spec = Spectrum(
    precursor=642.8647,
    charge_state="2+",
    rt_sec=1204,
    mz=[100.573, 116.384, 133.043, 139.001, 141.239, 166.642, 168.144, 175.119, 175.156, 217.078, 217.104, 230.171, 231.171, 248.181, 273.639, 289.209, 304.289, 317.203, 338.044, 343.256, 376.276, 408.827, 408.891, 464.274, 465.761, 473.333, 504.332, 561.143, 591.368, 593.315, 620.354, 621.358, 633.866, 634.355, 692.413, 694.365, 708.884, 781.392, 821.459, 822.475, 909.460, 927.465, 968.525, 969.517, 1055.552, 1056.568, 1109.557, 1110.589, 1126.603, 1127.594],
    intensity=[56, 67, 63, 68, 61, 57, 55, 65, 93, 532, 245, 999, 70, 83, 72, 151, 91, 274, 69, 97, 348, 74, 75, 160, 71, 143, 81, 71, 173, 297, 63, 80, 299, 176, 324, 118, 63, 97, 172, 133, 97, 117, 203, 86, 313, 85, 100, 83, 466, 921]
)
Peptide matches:
1. [TMT6plex]-SFETSQK[TMT6plex]: 0.99
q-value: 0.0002
Protein: MIA SH3 domain ER export factor 3 (Mia3, A0ABK0LMS4)
Position in protein: 1449-1455
Protein's organism: Rattus norvegicus
Neutral mass: 1283.715 Da
Annotation:
230.17 → intact tag
376.28 → y1
692.41 → y4
633.87 → precursor-H2O++
593.32 → b3
317.20 → b1
968.53 → y6
634.36 → precursor-NH3++
591.37 → y3
821.46 → y5
464.27 → b2
289.21 → a1
694.37 → b4
909.46 → b6
781.39 → b5
504.33 → y2

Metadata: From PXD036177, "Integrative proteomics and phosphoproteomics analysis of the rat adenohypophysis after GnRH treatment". Sample organism: Rattus norvegicus. Experimental condition: material: adenohypophysis; multiplexed conditions: negative control and GnRH (gonadorelin) treated. Proteins were proteolysed with trypsin. The measurements used Q Exactive HF as the mass spectrometer and HCD for fragmentation.